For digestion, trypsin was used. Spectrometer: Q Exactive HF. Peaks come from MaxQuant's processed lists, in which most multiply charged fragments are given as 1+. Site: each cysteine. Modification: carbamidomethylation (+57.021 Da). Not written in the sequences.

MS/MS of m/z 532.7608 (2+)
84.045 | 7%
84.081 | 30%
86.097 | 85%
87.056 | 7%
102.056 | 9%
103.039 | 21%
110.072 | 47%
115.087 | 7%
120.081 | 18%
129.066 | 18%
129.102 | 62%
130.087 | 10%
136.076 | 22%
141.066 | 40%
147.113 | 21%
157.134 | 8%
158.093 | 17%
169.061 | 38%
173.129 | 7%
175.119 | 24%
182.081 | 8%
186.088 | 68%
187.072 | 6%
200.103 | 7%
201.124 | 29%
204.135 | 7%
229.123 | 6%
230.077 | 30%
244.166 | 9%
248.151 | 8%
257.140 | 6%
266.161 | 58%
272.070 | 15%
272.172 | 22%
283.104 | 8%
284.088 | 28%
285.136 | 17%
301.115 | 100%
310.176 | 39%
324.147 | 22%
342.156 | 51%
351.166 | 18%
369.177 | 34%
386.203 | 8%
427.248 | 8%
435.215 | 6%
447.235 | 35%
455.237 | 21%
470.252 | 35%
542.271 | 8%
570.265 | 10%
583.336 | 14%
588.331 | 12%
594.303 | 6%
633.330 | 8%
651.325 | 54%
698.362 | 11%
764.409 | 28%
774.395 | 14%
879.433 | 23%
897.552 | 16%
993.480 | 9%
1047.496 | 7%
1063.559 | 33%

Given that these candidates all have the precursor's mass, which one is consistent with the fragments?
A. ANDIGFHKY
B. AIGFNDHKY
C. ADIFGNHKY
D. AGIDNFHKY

A. Count the b and y ions that match: 10 for A, 4 for B, 5 for C and 6 for D.

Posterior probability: 99%
Fragment assignments:
y1+ 182.08
y2+ 310.18
y3+ 447.24
y4+ 594.30
y5+ 651.33
y6+ 764.41
y7+ 879.43
y8+ 993.48
b2+ 186.09
b3+ 301.12
b2-NH3+ 169.06
b3-H2O+ 283.10
b3-NH3+ 284.09
a2+ 158.09
int(ND) 230.08
int(FH-CO) 257.14
int(HK) 266.16
int(FH) 285.14
int(GFH) 342.16
int(IGFH) 455.24
int(GFHK) 470.25
imm(K-NH3) 84.08
imm(L/I) 86.10
imm(N) 87.06
imm(H) 110.07
imm(F) 120.08
imm(Y) 136.08